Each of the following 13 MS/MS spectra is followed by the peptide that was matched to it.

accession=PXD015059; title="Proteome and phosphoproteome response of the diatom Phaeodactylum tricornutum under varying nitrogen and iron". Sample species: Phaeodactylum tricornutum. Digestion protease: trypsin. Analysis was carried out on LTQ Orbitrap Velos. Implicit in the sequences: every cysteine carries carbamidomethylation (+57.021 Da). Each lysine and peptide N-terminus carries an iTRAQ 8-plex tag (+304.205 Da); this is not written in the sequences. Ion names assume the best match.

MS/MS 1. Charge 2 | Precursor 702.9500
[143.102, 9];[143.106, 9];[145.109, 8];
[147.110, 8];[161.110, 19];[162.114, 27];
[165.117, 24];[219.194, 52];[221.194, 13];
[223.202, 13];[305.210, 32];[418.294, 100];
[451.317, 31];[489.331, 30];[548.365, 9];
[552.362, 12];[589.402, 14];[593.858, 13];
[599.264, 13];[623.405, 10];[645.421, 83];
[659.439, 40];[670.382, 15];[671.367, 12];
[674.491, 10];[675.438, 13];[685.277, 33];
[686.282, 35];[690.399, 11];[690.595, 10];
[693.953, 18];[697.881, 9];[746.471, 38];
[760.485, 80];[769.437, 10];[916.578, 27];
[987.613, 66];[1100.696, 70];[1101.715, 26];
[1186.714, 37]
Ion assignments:
  451.32 y1
  548.37 y2
  645.42 y3
  746.47 y4
  916.58 y6
  987.61 y7
  418.29 b1
  489.33 b2
  659.44 b4
  760.49 b5
  693.95 precursor-H2O²⁺
  305.21 tag ion
Best candidate: IAGLTPPK (confidence 0.99)
Mods: only the fixed ones | Formula: C51[13C]14H113N15[15N]2O16 | Error: -7.6 ppm | Protein's organism: Phaeodactylum tricornutum

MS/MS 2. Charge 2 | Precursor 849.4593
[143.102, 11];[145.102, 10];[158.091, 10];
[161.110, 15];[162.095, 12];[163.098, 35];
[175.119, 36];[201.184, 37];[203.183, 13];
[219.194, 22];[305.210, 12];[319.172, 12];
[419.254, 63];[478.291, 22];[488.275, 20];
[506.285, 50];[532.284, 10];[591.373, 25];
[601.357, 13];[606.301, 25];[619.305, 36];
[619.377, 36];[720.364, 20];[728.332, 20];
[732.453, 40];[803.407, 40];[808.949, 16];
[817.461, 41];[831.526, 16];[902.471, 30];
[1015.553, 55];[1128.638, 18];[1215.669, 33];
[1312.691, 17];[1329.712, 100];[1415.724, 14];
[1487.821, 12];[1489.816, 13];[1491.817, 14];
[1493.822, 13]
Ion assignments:
  175.12 y1
  319.17 y3
  532.28 y5
  619.31 y6
  720.36 y7
  419.25 b1
  506.29 b2
  619.38 b3
  732.45 b4
  831.53 b5
  158.09 y1-NH3
  902.47 y9-CH4SO
  1015.55 y10-CH4SO
  1128.64 y11-CH4SO
  1215.67 y12-CH4SO
  488.28 b2-H2O
  601.36 b3-H2O
  478.29 a2
  591.37 a3
  817.46 precursor-CH4SO²⁺
  305.21 tag ion
Best candidate: NSILVM(+15.99)TSNVGSR (confidence 0.99)
Mods: oxidation on M6 | Formula: C63[13C]7H124N21[15N]O24S | Error: -2.6 ppm | Protein's organism: Phaeodactylum tricornutum

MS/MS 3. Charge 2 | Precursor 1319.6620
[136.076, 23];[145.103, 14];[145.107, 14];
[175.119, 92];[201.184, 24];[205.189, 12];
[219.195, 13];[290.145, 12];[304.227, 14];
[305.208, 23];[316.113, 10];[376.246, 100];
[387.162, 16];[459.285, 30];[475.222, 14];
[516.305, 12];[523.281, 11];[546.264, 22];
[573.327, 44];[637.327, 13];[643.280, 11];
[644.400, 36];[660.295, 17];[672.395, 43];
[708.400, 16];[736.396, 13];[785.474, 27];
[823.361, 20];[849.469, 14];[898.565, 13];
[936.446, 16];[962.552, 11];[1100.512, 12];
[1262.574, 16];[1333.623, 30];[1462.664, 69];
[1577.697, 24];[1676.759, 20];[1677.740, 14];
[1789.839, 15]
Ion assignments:
  175.12 y1
  290.15 y2
  475.22 y4
  546.26 y5
  660.30 y6
  823.36 y7
  936.45 y8
  1262.57 y10
  1333.62 y11
  1462.66 y12
  1577.70 y13
  1676.76 y14
  1789.84 y15
  376.25 b1
  523.28 b2
  637.33 b4
  736.40 b5
  849.47 b6
  962.55 b7
  387.16 y3-NH3
  643.28 y6-NH3
  459.29 b2-CH4SO
  516.31 b3-CH4SO
  573.33 b4-CH4SO
  672.40 b5-CH4SO
  898.57 b7-CH4SO
  708.40 a5
  316.11 int. DEA
  136.08 imm. Y
Best candidate: AM(+15.99)GGVLLVDEAYYLYNAANDR (confidence 0.99)
Mods: oxidation on M2 | Formula: C110[13C]7H180N29[15N]O37S | Error: +1.6 ppm | Protein's organism: Phaeodactylum tricornutum

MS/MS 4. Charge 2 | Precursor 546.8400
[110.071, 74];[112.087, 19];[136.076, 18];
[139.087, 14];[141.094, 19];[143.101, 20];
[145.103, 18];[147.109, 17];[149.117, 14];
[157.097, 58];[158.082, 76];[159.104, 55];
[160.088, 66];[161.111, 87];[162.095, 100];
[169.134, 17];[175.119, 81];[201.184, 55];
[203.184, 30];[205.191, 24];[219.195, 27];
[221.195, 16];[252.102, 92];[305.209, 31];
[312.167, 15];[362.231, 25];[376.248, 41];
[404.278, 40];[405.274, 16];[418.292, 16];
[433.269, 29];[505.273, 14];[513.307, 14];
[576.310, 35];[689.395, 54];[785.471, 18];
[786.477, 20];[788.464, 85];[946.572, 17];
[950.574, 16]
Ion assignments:
  175.12 y1
  505.27 y5
  576.31 y6
  689.40 y7
  404.28 b1
  112.09 imm. R-NH3
Best candidate: VIASSVGR (confidence 0.99)
Mods: only the fixed ones | Formula: C40[13C]7H85N14[15N]O14 | Error: +4.5 ppm | Protein's organism: Phaeodactylum tricornutum

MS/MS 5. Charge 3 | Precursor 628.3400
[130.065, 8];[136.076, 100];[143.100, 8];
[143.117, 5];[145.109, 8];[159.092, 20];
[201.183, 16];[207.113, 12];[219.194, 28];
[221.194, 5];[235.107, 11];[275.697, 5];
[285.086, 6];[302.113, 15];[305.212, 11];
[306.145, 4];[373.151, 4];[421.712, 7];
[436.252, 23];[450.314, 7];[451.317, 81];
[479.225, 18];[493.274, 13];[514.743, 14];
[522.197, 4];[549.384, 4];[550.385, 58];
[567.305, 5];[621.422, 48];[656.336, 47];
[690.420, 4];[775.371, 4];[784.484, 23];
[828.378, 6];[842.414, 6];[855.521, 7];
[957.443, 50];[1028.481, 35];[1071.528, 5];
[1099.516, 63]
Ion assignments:
  451.32 y1
  550.39 y2
  275.70 y2²⁺
  621.42 y3
  784.48 y4
  855.52 y5
  436.25 b1
  493.27 b2
  656.34 b3
  842.41 b4
  957.44 b5
  1028.48 b6
  1099.52 b7
  1071.53 a7
  207.11 int. AY-CO
  235.11 int. AY
  302.11 int. WD
  306.15 int. AAY
  373.15 int. WDA
  522.20 int. GYWD
  136.08 imm. Y
  159.09 imm. W
  305.21 tag ion
Best candidate: MGYWDAAYAVK (confidence 0.99)
Mods: only the fixed ones | Formula: C74[13C]14H131N19[15N]2O22S | Error: +3.9 ppm | Protein's organism: Phaeodactylum tricornutum

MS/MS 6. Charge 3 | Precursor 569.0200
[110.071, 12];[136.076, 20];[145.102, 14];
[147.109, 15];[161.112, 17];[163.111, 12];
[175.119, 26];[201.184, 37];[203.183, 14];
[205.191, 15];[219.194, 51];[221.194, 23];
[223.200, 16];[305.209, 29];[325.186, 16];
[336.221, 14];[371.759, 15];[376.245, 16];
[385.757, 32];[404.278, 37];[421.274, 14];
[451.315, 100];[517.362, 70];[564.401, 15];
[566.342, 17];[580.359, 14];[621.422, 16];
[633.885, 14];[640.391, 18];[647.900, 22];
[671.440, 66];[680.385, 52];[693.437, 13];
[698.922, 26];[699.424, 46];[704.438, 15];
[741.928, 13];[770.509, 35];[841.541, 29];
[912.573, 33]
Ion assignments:
  451.32 y1
  566.34 y2
  680.39 y3
  404.28 b1
  517.36 b2
  671.44 b4
  770.51 b5
  841.54 b6
  912.57 b7
  325.19 int. PGVA
  305.21 tag ion
Best candidate: VLPGVAALNDK (confidence 0.99)
Mods: only the fixed ones | Formula: C63[13C]14H133N19[15N]2O21 | Error: -0.8 ppm | Protein's organism: Phaeodactylum tricornutum

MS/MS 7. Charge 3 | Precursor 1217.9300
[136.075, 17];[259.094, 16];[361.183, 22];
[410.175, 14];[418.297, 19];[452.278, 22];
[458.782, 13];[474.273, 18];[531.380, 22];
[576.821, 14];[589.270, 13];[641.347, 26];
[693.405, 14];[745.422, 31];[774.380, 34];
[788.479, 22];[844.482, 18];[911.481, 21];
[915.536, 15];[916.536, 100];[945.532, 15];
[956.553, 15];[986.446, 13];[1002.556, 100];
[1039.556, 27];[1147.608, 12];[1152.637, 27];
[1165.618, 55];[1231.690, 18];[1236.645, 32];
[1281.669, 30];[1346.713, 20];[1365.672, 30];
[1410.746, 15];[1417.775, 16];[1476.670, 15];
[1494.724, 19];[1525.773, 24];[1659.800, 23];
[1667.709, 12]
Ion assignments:
  361.18 y3
  474.27 y4
  745.42 y7
  844.48 y8
  945.53 y9
  1002.56 y10
  1165.62 y11
  1236.65 y12
  1494.72 y14
  418.30 b1
  531.38 b2
  788.48 b4
  916.54 b5
  1231.69 b8
  1346.71 b9
  1417.78 b10
  1147.61 y11-H2O
  259.09 int. EE
  136.08 imm. Y
Best candidate: LLEQQPFADADDSFFEEEAYGTVSALLGER (confidence 0.99)
Mods: only the fixed ones | Formula: C156[13C]7H243N38[15N]O56 | Error: +3.0 ppm | Protein's organism: Phaeodactylum tricornutum

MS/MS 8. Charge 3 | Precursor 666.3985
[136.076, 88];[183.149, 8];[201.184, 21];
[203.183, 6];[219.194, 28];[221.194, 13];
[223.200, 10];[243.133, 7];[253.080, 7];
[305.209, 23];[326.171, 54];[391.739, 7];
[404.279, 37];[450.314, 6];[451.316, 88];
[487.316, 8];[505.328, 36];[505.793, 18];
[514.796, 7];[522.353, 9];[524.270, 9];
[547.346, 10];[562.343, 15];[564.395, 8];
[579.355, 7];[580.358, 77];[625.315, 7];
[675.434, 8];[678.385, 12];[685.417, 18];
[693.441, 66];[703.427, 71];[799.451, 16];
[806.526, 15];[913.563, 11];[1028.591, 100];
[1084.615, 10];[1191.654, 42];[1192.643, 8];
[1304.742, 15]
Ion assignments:
  451.32 y1
  580.36 y2
  693.44 y3
  806.53 y4
  1084.62 y6
  404.28 b1
  505.33 b2
  703.43 b4
  913.56 b6
  1028.59 b7
  1191.65 b8
  1304.74 b9
  562.34 y2-H2O
  675.43 y3-H2O
  487.32 b2-H2O
  685.42 b4-H2O
  243.13 int. LE
  326.17 int. PID
  524.27 int. PTPID
  136.08 imm. Y
  305.21 tag ion
Best candidate: VTPTPIDYLLEK (confidence 0.99)
Mods: only the fixed ones | Formula: C79[13C]14H153N19[15N]2O26 | Error: +1.5 ppm | Protein's organism: Phaeodactylum tricornutum

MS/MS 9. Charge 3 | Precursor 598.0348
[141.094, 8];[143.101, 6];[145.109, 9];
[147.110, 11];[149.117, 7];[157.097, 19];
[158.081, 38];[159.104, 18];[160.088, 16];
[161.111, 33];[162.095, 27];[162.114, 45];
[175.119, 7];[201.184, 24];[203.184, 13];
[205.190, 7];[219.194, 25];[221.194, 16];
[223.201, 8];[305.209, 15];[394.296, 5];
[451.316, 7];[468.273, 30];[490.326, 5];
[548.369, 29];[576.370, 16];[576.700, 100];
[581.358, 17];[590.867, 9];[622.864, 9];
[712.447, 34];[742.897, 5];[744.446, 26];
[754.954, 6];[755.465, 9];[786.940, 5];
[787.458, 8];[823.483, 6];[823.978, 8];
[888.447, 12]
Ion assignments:
  451.32 y1
  548.37 y2
  622.86 b6²⁺
  576.70 precursor-CH4SO³⁺
Best candidate: GM(+15.99)VFGKPK (confidence 0.90)
Mods: oxidation on M2 | Formula: C61[13C]21H138N19[15N]3O19S | Error: -1.1 ppm | Protein's organism: Phaeodactylum tricornutum

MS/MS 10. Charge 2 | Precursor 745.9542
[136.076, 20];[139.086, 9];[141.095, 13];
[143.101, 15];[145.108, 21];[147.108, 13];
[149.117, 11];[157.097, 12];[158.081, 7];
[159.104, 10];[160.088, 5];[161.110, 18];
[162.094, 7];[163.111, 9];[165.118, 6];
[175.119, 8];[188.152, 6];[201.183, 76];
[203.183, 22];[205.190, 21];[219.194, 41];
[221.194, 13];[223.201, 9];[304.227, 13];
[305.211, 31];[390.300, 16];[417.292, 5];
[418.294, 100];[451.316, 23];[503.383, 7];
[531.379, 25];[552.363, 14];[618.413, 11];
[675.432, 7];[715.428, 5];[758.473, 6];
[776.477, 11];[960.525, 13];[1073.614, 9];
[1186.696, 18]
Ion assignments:
  451.32 y1
  552.36 y2
  715.43 y3
  960.53 y6
  1073.61 y7
  418.29 b1
  531.38 b2
  618.41 b3
  675.43 b4
  776.48 b5
  758.47 b5-H2O
  390.30 a1
  503.38 a2
  136.08 imm. Y
  305.21 tag ion
Best candidate: LISGTYTK (confidence 0.99)
Mods: only the fixed ones | Formula: C54[13C]14H115N15[15N]2O19 | Error: -1.8 ppm | Protein's organism: Phaeodactylum tricornutum

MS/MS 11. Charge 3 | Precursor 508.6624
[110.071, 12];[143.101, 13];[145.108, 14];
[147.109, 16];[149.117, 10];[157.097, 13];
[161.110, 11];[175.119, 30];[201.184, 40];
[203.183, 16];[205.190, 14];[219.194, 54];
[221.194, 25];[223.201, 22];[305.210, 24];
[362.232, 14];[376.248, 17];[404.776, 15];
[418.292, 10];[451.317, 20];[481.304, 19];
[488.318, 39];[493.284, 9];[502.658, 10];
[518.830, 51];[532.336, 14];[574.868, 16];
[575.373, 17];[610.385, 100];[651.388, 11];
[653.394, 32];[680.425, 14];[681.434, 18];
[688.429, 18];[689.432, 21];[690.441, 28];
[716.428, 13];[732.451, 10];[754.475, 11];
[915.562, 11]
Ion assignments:
  175.12 y1
  488.32 y4
  716.43 y6
  574.87 y7²⁺
  376.25 b1
  404.78 b2²⁺
  518.83 b4²⁺
  575.37 b5²⁺
  502.66 precursor-H2O³⁺
  305.21 tag ion
Best candidate: AKLDLLSR (confidence 0.99)
Mods: only the fixed ones | Formula: C54[13C]14H122N18[15N]2O18 | Error: -0.2 ppm | Protein's organism: Phaeodactylum tricornutum

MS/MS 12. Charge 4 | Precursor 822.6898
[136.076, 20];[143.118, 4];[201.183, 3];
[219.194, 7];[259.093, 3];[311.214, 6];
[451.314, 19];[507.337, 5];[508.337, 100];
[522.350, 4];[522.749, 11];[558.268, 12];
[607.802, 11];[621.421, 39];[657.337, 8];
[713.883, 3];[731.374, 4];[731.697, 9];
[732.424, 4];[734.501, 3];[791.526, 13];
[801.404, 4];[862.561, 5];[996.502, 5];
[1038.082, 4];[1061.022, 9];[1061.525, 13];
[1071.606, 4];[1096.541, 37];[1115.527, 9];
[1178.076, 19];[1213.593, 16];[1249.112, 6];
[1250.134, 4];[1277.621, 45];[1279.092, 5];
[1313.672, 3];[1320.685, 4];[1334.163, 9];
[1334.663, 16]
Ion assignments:
  451.31 y1
  508.34 y2
  621.42 y3
  311.21 y3²⁺
  734.50 y4
  791.53 y5
  862.56 y6
  801.40 b4
  1115.53 b7
  1313.67 b9
  996.50 b15²⁺
  1061.02 b16²⁺
  1096.54 b17²⁺
  1178.08 b18²⁺
  1213.59 b19²⁺
  1249.11 b20²⁺
  1277.62 b21²⁺
  1334.16 b22²⁺
  136.08 imm. Y
  1061.53 b16²⁺ iso1
  1334.66 b22²⁺ iso1
Best candidate: GEYFNEAVVLDEAIHEAYAAGLLGK (confidence 0.99)
Mods: only the fixed ones | Formula: C136[13C]14H231N35[15N]2O45 | Error: -1.0 ppm | Protein's organism: Phaeodactylum tricornutum

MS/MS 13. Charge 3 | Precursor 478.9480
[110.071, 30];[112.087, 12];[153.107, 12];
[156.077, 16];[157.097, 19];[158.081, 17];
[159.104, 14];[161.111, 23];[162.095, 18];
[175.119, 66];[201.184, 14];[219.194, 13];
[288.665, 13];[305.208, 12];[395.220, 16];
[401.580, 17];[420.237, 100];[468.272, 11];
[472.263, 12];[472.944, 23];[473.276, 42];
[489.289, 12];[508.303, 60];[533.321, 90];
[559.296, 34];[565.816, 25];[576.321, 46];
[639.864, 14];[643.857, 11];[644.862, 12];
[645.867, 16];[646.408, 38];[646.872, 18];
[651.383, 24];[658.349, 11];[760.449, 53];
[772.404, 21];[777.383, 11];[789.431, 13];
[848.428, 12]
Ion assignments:
  175.12 y1
  489.29 y4
  576.32 y5
  288.67 y5²⁺
  789.43 y7
  395.22 y7²⁺
  508.30 y9²⁺
  420.24 b1
  533.32 b2
  646.41 b3
  760.45 b4
  472.26 y4-NH3
  559.30 y5-NH3
  772.40 y7-NH3
  472.94 precursor-H2O³⁺
  473.28 precursor-NH3³⁺
  112.09 imm. R-NH3
Best candidate: DLLNVSTGRR (confidence 0.99)
Mods: only the fixed ones | Formula: C53[13C]7H107N20[15N]O19 | Error: -2.5 ppm | Protein's organism: Phaeodactylum tricornutum